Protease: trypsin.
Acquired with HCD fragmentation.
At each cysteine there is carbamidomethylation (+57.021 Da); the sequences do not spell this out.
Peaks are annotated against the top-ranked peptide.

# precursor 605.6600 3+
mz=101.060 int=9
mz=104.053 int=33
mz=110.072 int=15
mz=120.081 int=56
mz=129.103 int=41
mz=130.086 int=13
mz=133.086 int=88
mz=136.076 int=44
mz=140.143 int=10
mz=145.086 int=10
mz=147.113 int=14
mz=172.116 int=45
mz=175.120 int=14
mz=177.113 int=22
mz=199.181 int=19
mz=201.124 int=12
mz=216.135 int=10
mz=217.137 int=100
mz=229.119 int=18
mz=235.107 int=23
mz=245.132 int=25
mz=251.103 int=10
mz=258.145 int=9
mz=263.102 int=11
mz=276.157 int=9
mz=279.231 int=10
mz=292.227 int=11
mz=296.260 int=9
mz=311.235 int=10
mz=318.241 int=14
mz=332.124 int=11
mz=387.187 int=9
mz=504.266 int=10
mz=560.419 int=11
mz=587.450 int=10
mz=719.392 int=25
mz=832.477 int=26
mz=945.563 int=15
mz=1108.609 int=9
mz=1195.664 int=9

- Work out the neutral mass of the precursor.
  It is 1813.958 Da, since (m/z − 1.00728) × 3 gives that value.

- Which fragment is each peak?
  * 147.113 = y1
* 276.157 = y2
* 504.266 = y4
* 719.392 = y6
* 832.477 = y7
* 945.563 = y8
* 1195.664 = y10
* 245.132 = b2
* 129.103 = y1-H2O
* 130.086 = y1-NH3
* 258.145 = y2-H2O
* 387.187 = y3-H2O
* 217.137 = a2
* 201.124 = internal LS
* 216.135 = internal SK
* 229.119 = internal ID
* 235.107 = internal FS
* 251.103 = internal SY
* 263.102 = internal DF
* 104.053 = Imm-M
* 120.081 = Imm-F
* 136.076 = Imm-Y

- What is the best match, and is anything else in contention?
  MLIDFSYLLSKVEEK (high, 99%)

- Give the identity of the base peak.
  At m/z 217.137 the ion is a2, which denotes the first 2 residues (ML), charge 1+, minus CO.

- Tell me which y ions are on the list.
  y1, y2, y4, y6, y7, y8 and y10.

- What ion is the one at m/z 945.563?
  The signal at m/z 945.563 is annotated y8: the last 8 residues (LLSKVEEK), charge 1+.